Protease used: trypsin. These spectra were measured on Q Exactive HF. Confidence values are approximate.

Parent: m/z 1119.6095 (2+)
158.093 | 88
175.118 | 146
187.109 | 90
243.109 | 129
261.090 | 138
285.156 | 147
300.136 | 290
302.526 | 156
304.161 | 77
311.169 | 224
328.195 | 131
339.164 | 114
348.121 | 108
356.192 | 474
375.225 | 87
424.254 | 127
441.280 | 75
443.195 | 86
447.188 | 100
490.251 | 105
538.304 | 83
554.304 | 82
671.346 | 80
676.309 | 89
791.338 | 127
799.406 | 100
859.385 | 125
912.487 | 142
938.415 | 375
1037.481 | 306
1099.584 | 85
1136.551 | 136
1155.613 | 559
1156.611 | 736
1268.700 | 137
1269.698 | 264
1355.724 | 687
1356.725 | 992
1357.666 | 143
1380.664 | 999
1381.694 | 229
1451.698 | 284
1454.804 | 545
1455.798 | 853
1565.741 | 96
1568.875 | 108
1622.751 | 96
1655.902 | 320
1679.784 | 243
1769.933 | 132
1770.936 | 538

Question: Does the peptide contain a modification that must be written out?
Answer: No modification to report.

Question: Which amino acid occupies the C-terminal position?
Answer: R (arginine).

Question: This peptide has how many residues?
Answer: Residue count: 22.

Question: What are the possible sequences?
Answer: IGNAIDSIVSLGSVLSGTHLER 99%

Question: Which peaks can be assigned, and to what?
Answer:
y(13)+i: 1356.725
y(14)+i: 1455.798
y(11)+i: 1156.611
y(13): 1355.724
y(11): 1155.613
y(14): 1454.804
b(4): 356.192
b(3): 285.156
y(1): 175.118
y(8): 912.487
y(12): 1268.700
y(17): 1769.933
a(4): 328.195
internal GNA: 243.109
b(4)-NH3: 339.164
y(7): 799.406
y(1)-NH3: 158.093
y(4): 554.304
y(2): 304.161
Likely also present: VSMELGGNAPFVVFDDADLDK/2 at m/z 1120.03, with b(2) 187.109, y(3) 375.225, b(4) 447.188, y(4) 490.251, y(7) 791.338, y(8) 938.415, y(9) 1037.481, y(10) 1136.551, y(12) 1380.664, y(13) 1451.698, y(14) 1565.741, y(16) 1679.784